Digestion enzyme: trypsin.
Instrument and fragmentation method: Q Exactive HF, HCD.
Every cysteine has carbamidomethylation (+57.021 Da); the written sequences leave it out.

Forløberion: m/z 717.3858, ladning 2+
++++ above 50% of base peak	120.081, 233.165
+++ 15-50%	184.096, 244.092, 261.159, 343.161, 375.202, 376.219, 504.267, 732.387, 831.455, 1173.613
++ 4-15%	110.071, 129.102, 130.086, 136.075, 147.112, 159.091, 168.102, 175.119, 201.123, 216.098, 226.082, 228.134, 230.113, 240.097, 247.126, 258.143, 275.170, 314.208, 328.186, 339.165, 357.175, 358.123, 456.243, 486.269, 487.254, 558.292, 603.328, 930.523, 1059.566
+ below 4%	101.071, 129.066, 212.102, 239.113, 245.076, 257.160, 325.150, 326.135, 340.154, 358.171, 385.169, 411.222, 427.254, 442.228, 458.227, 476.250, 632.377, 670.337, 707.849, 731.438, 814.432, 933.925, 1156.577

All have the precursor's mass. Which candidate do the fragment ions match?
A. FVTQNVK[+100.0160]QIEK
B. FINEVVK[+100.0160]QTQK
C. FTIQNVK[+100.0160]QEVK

B
How many b and y ions does each candidate match? 2 for A, 10 for B and 2 for C.

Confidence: 0.99
Ion assignments: 147.11 -> y1 | 275.17 -> y2 | 376.22 -> y3 | 732.39 -> y5 | 831.46 -> y6 | 930.52 -> y7 | 1059.57 -> y8 | 1173.61 -> y9 | 261.16 -> b2 | 375.20 -> b3 | 129.10 -> y1-H2O | 130.09 -> y1-NH3 | 257.16 -> y2-H2O | 258.14 -> y2-NH3 | 486.27 -> y4-H2O | 487.25 -> y4-NH3 | 814.43 -> y6-NH3 | 1156.58 -> y9-NH3 | 233.17 -> a2 | 212.10 -> int QT-H2O | 216.10 -> int NE-CO | 226.08 -> int NE-H2O | 228.13 -> int IN | 230.11 -> int QT | 244.09 -> int NE | 325.15 -> int NEV-H2O | 328.19 -> int VK[+100.0160] | 343.16 -> int NEV | 357.18 -> int K[+100.0160]Q | 358.17 -> int QTQ | 427.25 -> int VVK[+100.0160] | 442.23 -> int NEVV | 456.24 -> int VK[+100.0160]Q | 458.23 -> int K[+100.0160]QT | 101.07 -> imm(Q) | 120.08 -> imm(F)